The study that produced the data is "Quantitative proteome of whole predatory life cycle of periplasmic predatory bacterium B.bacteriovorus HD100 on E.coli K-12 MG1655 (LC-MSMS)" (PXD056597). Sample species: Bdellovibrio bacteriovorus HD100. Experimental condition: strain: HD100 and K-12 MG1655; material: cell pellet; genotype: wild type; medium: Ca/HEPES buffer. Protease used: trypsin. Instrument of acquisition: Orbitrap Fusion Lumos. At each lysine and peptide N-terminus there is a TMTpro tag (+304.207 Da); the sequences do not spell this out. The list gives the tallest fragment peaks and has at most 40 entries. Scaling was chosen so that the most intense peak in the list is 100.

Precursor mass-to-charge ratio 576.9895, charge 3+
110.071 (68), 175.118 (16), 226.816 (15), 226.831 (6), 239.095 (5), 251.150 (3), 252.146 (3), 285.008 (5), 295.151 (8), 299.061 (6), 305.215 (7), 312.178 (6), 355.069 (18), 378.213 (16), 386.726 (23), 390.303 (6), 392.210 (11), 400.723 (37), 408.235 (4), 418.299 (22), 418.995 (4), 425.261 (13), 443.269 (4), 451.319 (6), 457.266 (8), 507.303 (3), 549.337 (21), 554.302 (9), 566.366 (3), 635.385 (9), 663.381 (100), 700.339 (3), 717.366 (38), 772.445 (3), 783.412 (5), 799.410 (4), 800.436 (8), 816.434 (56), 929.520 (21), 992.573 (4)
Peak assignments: 175.118: y1 +R, 312.178: y2 +H, 425.261: y3 +L, 554.302: y4 +E, 717.366: y5 +Y, 816.434: y6 +V, 929.520: y7 +L, 418.299: b1 +I, 549.337: b2 +M, 663.381: b3 +N, 800.436: b4 +H, 400.723: b4++, 457.266: b5++ +L, 295.151: y2-NH3, 408.235: y3-NH3, 700.339: y5-NH3, 799.410: y6-NH3, 783.412: b4-NH3, 392.210: b4-NH3++, 390.303: a1, 635.385: a3, 772.445: a4, 251.150: HL internal, 110.071: imm(H), 305.215: cleaved tag
Potential peptides: {"IMNHLVYELHR": "very high, 99%"}
Modified residues: only the fixed ones | Formula: C72[13C]7H126N20[15N]2O19S | Theoretical neutral mass: 1727.9466 Da | Protein: AtoB protein (atoB, Q6MQQ6) | Residues: 358-368 | Protein's organism: Bdellovibrio bacteriovorus | Order not fixed by the main ion series: none